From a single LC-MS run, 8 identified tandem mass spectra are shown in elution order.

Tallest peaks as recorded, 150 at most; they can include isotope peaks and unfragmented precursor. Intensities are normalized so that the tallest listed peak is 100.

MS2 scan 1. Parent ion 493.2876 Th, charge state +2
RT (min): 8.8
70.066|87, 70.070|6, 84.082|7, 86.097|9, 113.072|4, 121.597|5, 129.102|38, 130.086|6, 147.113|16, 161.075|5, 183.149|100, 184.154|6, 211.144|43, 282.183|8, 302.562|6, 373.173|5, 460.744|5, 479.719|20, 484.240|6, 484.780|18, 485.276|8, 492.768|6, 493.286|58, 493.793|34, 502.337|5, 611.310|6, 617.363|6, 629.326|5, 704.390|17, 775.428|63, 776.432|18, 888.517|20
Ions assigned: 70.066 = immonium P, 84.082 = immonium K-NH3, 86.097 = immonium L/I, 129.102 = y1-H2O+, 130.086 = y1-NH3+, 147.113 = y1+, 183.149 = a2+, 184.154 = a2+ M+1, 211.144 = b2+, 282.183 = b3+, 373.173 = int(ASDV), 484.240 = b5+, 484.780 = p-NH3++, 493.286 = p++, 502.337 = y4+, 617.363 = y5+, 704.390 = y6+, 775.428 = y7+, 776.432 = y7+ M+1, 888.517 = y8+
Leading candidate: PLASDVKQK
Posterior probability: 99%
Modified residues: none | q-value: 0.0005

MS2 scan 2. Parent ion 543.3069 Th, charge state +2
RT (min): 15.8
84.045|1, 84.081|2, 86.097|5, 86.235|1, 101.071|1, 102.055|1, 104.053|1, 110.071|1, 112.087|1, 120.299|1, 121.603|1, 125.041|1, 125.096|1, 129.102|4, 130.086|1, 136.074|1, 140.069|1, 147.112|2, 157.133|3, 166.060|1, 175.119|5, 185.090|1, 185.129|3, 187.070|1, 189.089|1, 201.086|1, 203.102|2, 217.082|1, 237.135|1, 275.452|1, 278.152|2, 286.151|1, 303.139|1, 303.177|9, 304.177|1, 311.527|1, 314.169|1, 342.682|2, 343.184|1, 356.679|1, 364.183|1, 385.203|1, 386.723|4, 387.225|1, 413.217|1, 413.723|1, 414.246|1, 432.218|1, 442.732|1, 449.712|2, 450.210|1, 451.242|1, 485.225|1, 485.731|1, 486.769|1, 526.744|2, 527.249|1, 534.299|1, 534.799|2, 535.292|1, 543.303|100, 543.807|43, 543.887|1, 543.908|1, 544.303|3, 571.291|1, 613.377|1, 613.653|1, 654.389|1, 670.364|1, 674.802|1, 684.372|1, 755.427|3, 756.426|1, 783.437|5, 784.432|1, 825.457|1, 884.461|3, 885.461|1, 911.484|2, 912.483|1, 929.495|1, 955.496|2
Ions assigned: 84.045 = immonium E-H2O, 86.097 = immonium L/I, 101.071 = immonium Q, 102.055 = immonium E, 112.087 = immonium R-NH3, 157.133 = a2+, 175.119 = y1+, 185.129 = b2+, 201.086 = int(AE), 286.151 = y2-NH3+, 303.177 = y2+, 304.177 = y2+ M+1, 314.169 = b3+, 385.203 = b4+, 386.723 = y6++, 387.225 = y6++ M+1, 432.218 = y3+, 442.732 = y7-NH3++, 451.242 = y7++, 486.769 = y8++, 534.299 = p-H2O++, 534.799 = p-NH3++, 543.303 = p++, 543.807 = p++ M+1, 571.291 = y4-NH3+, 654.389 = b6+, 684.372 = y5-NH3+, 755.427 = y6-NH3+, 756.426 = y6-NH3+ M+1, 783.437 = b7+, 884.461 = y7-NH3+, 885.461 = y7-NH3+ M+1, 911.484 = b8+, 912.483 = b8+ M+1, 955.496 = y8-NH3+
Leading candidate: LAEALREQR
Posterior probability: 99%
Modified residues: none | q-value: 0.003

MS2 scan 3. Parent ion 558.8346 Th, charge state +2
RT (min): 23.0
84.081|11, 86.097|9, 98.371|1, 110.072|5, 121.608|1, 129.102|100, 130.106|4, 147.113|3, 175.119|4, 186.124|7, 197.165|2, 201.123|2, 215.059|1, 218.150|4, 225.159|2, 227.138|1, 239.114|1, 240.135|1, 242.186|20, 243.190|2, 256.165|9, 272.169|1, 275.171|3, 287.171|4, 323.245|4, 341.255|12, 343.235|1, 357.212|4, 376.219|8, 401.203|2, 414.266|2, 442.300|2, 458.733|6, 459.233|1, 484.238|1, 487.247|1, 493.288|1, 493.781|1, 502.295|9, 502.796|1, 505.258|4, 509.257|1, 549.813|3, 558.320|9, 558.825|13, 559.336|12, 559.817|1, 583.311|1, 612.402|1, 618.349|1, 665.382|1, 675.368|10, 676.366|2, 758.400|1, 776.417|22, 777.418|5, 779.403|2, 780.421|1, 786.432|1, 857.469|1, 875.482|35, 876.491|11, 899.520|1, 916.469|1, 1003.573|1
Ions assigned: 84.081 = immonium K-NH3, 86.097 = immonium L/I, 186.124 = int(GK), 201.123 = y2-NH3+, 218.150 = y2+, 225.159 = b2-NH3+, 242.186 = b2+, 243.190 = b2+ M+1, 275.171 = y3+, 287.171 = int(TGK), 323.245 = b3-H2O+, 341.255 = b3+, 376.219 = y4+, 401.203 = int(TGIE), 442.300 = b4+, 487.247 = y5-H2O+, 493.288 = y10-H2O++, 493.781 = y10-NH3++, 502.295 = y10++, 502.796 = y10++ M+1, 505.258 = y5+, 612.402 = b6+, 618.349 = y6+, 675.368 = y7+, 676.366 = y7+ M+1, 758.400 = y8-H2O+, 776.417 = y8+, 777.418 = y8+ M+1, 857.469 = y9-H2O+, 875.482 = y9+, 876.491 = y9+ M+1, 899.520 = b9+, 1003.573 = y10+
Leading candidate: LKVTGIETGKA
Posterior probability: 99%
Modified residues: none | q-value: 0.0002

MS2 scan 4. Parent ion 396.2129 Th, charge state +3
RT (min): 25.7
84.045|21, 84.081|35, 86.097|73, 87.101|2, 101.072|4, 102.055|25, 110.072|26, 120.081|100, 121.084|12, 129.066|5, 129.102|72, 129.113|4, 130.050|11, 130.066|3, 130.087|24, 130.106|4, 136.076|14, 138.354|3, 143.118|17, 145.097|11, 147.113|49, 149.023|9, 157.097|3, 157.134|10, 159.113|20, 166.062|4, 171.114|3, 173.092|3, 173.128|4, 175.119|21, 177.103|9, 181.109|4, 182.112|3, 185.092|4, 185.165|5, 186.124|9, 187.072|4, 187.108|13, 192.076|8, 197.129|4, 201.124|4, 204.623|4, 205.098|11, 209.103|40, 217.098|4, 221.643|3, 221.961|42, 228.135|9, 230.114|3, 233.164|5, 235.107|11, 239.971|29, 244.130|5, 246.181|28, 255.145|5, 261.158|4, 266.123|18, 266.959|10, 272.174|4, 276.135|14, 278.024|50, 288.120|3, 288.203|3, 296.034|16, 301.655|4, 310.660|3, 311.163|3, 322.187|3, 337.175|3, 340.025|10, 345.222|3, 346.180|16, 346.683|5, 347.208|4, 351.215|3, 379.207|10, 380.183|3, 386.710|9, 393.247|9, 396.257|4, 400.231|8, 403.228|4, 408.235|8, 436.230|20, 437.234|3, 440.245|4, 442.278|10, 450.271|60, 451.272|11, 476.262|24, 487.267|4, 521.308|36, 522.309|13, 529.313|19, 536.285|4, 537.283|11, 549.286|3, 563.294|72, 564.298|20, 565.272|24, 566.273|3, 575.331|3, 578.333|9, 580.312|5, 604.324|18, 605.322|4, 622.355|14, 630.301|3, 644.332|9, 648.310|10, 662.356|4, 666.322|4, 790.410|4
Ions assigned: 84.045 = immonium E-H2O, 84.081 = immonium K-NH3, 86.097 = immonium L/I, 87.101 = immonium L/I M+1, 102.055 = immonium E, 110.072 = immonium H, 120.081 = immonium F, 121.084 = immonium F M+1, 129.102 = y1-H2O+, 130.087 = y1-NH3+, 147.113 = y1+, 181.109 = a2+, 197.129 = y3++, 209.103 = b2+, 228.135 = int(GLG), 230.114 = int(TAG), 246.181 = y2+, 261.158 = y5++, 266.123 = b3+, 276.135 = int(AGF), 288.120 = int(GET), 351.215 = a4+, 379.207 = b4+, 393.247 = y3+, 408.235 = a5+, 436.230 = b5+, 437.234 = b5+ M+1, 450.271 = y4+, 451.272 = y4+ M+1, 521.308 = y5+, 522.309 = y5+ M+1, 549.286 = y11-H2O++, 565.272 = b6+, 566.273 = b6+ M+1, 622.355 = y6+, 648.310 = b7-H2O+, 666.322 = b7+, 790.410 = y8-H2O+
Leading candidate: AHGLGETAGFVK
Posterior probability: 99%
Modified residues: none | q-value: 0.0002

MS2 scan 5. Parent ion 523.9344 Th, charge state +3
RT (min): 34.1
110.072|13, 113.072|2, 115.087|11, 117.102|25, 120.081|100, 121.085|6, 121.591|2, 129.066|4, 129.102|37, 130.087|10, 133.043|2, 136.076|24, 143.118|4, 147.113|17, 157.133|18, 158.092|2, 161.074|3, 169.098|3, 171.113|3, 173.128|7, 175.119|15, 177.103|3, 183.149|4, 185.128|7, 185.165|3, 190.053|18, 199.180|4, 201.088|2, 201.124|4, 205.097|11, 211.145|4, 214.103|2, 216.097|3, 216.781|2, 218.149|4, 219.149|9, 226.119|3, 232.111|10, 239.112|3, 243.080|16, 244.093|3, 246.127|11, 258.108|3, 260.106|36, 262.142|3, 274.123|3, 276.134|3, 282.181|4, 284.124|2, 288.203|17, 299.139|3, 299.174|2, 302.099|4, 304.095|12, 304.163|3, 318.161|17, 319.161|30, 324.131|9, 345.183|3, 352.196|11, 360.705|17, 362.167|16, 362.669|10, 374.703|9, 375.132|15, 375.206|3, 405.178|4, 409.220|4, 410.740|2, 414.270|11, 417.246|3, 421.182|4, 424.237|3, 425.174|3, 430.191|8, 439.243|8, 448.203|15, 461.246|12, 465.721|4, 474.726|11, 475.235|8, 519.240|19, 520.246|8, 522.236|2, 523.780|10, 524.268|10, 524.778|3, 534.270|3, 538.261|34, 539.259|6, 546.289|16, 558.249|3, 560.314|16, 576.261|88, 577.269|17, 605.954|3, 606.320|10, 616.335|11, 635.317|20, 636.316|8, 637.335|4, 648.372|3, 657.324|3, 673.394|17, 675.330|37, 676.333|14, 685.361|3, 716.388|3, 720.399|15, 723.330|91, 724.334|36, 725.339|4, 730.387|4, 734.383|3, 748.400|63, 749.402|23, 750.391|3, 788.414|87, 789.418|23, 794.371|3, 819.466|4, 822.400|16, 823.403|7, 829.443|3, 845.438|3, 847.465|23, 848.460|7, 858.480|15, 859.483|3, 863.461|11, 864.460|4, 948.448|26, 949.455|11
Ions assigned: 110.072 = immonium H, 120.081 = immonium F, 121.085 = immonium F M+1, 129.066 = int(GA), 129.102 = y1-H2O+, 130.087 = y1-NH3+, 147.113 = y1+, 177.103 = int(FG-CO), 183.149 = int(PL-CO), 201.088 = int(AE), 205.097 = int(FG), 211.145 = int(PL), 239.112 = int(TH), 258.108 = int(GAE), 262.142 = y2+, 276.134 = int(FGA), 284.124 = int(GEP), 302.099 = int(EGD), 304.163 = int(VFG), 318.161 = b6++, 319.161 = y3+, 324.131 = int(HGE), 352.196 = b3+, 362.167 = y7++, 362.669 = y7++ M+1, 374.703 = b7++, 375.206 = b7++ M+1, 405.178 = int(FGAE), 409.220 = b4+, 417.246 = int(LVFG), 421.182 = int(HGEP), 424.237 = b8++, 430.191 = y4-H2O+, 448.203 = y4+, 519.240 = y5+, 520.246 = y5+ M+1, 538.261 = b5+, 558.249 = y6-H2O+, 576.261 = y6+, 577.269 = y6+ M+1, 635.317 = b6+, 636.316 = b6+ M+1, 720.399 = a7+, 723.330 = y7+, 724.334 = y7+ M+1, 725.339 = y7+ M+2, 730.387 = b7-H2O+, 748.400 = b7+, 749.402 = b7+ M+1, 819.466 = a8+, 822.400 = y8+, 823.403 = y8+ M+1, 847.465 = b8+, 848.460 = b8+ M+1
Leading candidate: LTHGEPLVFGAEGDK
Posterior probability: 99%
Modified residues: none | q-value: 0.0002

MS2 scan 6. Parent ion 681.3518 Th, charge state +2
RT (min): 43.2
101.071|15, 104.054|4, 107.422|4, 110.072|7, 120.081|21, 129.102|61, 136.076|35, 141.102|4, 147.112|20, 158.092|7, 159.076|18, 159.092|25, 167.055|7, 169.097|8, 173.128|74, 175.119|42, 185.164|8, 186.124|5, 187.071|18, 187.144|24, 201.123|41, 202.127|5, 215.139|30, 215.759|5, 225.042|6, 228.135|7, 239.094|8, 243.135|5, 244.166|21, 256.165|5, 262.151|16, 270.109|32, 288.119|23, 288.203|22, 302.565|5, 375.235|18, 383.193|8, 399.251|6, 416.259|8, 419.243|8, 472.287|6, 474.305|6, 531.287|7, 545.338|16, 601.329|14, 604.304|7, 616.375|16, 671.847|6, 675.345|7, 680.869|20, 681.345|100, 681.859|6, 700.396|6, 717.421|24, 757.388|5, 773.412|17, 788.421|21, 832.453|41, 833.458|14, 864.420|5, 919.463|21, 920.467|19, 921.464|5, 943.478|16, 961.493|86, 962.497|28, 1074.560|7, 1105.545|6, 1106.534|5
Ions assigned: 158.092 = y1-NH3+, 159.076 = a2+, 175.119 = y1+, 187.071 = b2+, 262.151 = y2+, 270.109 = b3-H2O+, 288.119 = b3+, 375.235 = y3+, 383.193 = b4-H2O+, 474.305 = y4+, 545.338 = y5+, 616.375 = y6+, 681.345 = p++, 700.396 = y7-NH3+, 717.421 = y7+, 832.453 = y8+, 833.458 = y8+ M+1, 943.478 = y9-H2O+, 961.493 = y9+, 962.497 = y9+ M+1, 1074.560 = y10+
Leading candidate: GETIEDTAAVLSR
Posterior probability: 99%
Modified residues: none | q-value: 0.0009

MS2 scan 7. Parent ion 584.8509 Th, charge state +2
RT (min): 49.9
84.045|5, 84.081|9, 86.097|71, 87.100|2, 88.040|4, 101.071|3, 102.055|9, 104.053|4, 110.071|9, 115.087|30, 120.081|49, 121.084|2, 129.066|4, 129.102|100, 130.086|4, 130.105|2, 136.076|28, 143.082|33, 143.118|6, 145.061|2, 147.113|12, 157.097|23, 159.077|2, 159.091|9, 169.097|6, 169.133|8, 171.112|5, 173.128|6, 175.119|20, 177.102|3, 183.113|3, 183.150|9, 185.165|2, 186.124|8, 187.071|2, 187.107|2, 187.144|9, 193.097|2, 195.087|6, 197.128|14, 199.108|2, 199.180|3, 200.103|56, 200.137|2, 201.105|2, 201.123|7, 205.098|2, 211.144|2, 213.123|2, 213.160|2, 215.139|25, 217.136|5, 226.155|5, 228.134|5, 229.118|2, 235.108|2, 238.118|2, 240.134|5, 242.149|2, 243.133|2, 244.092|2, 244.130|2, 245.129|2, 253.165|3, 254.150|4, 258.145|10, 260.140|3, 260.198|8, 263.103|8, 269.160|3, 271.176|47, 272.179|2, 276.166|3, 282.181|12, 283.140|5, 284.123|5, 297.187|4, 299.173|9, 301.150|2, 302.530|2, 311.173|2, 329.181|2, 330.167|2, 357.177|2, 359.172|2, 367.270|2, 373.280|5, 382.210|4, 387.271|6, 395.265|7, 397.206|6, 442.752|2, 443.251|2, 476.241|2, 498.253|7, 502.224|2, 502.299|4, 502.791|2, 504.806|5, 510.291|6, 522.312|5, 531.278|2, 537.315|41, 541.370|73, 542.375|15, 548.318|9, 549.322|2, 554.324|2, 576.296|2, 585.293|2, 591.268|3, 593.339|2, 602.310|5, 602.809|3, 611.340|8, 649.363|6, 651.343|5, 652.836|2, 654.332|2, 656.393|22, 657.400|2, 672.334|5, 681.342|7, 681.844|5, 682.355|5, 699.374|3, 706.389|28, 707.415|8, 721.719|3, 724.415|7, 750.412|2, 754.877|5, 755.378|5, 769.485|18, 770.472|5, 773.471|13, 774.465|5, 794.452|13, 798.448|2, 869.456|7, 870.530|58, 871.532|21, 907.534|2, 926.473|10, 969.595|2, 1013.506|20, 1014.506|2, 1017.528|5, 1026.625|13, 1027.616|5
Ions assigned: 84.081 = immonium K-NH3, 86.097 = immonium L/I, 87.100 = immonium L/I M+1, 88.040 = immonium D, 115.087 = a2+, 129.102 = y1-H2O+, 130.086 = y1-NH3+, 130.105 = y1-H2O+ M+1, 143.082 = b2+, 147.113 = y1+, 200.103 = b3+, 201.105 = b3+ M+1, 228.134 = int(AGV), 240.134 = int(GVT-H2O), 258.145 = int(GVT), 260.198 = y2+, 271.176 = a4+, 272.179 = a4+ M+1, 282.181 = int(PAL), 284.123 = int(DPA), 299.173 = b4+, 329.181 = int(AGVT), 330.167 = int(TLD), 373.280 = y3+, 382.210 = b5-H2O+, 395.265 = int(PALL), 397.206 = int(LDPA), 504.806 = y10-H2O++, 541.370 = y5+, 542.375 = y5+ M+1, 656.393 = y6+, 657.400 = y6+ M+1, 769.485 = y7+, 870.530 = y8+, 871.532 = y8+ M+1, 969.595 = y9+, 1026.625 = y10+
Leading candidate: AAGVTLDPALLK
Posterior probability: 99%
Modified residues: none | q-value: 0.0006

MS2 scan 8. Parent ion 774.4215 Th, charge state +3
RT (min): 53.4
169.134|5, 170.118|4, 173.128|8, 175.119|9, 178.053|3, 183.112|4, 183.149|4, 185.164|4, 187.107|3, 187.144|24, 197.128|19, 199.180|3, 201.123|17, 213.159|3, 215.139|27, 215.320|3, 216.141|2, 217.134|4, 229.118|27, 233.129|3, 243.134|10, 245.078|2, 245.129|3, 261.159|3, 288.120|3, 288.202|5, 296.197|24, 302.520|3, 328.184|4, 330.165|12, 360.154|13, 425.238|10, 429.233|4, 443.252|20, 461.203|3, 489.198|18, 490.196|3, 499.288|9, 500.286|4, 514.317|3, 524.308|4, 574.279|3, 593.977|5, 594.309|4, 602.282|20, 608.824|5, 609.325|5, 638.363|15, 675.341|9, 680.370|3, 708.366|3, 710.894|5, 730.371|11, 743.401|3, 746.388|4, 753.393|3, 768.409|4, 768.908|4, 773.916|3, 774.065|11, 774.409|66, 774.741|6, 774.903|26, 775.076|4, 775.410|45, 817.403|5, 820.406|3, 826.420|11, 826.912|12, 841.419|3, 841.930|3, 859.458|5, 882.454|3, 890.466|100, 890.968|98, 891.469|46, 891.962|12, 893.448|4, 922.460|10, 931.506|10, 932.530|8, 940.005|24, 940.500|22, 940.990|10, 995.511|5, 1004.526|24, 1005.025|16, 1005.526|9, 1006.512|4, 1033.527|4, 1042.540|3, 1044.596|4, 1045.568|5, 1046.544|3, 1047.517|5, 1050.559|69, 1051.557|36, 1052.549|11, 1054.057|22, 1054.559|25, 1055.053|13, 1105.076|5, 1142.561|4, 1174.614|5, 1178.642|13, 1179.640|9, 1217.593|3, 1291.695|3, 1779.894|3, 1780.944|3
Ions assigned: 173.128 = int(TV-CO), 183.112 = int(TV-H2O), 187.144 = a2+, 197.128 = b2-H2O+, 201.123 = int(TV), 215.139 = b2+, 216.141 = b2+ M+1, 217.134 = int(PF-CO), 229.118 = int(VE), 243.134 = int(EL), 245.078 = int(DE), 245.129 = int(PF), 288.120 = int(DAT), 296.197 = b3-H2O+, 330.165 = int(TVE), 360.154 = int(PFD), 425.238 = b4-H2O+, 429.233 = int(TVEV), 443.252 = b4+, 489.198 = int(PFDE), 490.196 = int(PFDE) M+1, 524.308 = b5-H2O+, 602.282 = int(PFDEL), 638.363 = y5+, 710.894 = y12++, 753.393 = y6+, 768.409 = y13++, 768.908 = y13++ M+1, 890.466 = y15++, 890.968 = y15++ M+1, 891.469 = y15++ M+2, 940.005 = y16++, 940.500 = y16++ M+1, 995.511 = y17-H2O++, 1004.526 = y17++, 1005.025 = y17++ M+1, 1005.526 = y17++ M+2, 1033.527 = y9-NH3+, 1050.559 = y9+, 1051.557 = y9+ M+1, 1054.057 = y18++, 1054.559 = y18++ M+1, 1055.053 = y18++ M+2, 1178.642 = y10+, 1179.640 = y10+ M+1
Leading candidate: LTVEVPFDELKPSLDATYRK
Posterior probability: 99%
Modified residues: none | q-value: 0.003

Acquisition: The specimen is from Frankia alni. Recorded for this sample: strain: ACN14a. Digestion was done with trypsin. Instrument of acquisition: Q Exactive HF.